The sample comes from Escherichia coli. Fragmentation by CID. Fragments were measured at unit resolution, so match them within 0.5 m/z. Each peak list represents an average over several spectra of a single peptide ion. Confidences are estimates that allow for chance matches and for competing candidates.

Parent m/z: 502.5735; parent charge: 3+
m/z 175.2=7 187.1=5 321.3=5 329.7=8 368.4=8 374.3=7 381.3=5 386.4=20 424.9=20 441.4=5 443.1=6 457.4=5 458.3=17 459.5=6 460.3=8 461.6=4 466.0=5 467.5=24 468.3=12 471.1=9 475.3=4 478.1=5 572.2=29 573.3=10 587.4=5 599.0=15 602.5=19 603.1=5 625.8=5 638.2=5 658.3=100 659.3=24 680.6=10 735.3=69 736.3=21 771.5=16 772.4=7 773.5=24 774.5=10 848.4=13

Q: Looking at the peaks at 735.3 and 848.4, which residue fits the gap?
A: The distance between the peaks is 113.1, which fits the residue mass of leucine or isoleucine (L/I), 113.1.

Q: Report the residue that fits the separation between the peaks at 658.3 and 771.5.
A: A gap of 113.2 fits leucine or isoleucine (L/I), residue mass 113.1.

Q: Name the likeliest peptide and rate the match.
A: HFASEYIYNAYK, secure, 99%

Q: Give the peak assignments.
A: y5++ at 329.7; b6++ at 368.4; y3 at 381.3; y6++ at 386.4; b7++ at 424.9; b4 at 443.1; b5 at 572.2; b5 13C at 573.3; b10++ at 599.0; y10-H2O++ at 602.5; y5 at 658.3; y5 13C at 659.3; b11++ at 680.6; b6 at 735.3; b6 13C at 736.3; y6 at 771.5; y6 13C at 772.4; b7 at 848.4

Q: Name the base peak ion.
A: The peak at m/z 658.3 is the ion y5, which here means the last 5 residues (YNAYK), charge 1+.

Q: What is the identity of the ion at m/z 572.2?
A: m/z 572.2 is assigned as b5, that is, the first 5 residues (HFASE), charge 1+.

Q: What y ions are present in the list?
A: y3, y5 and y6.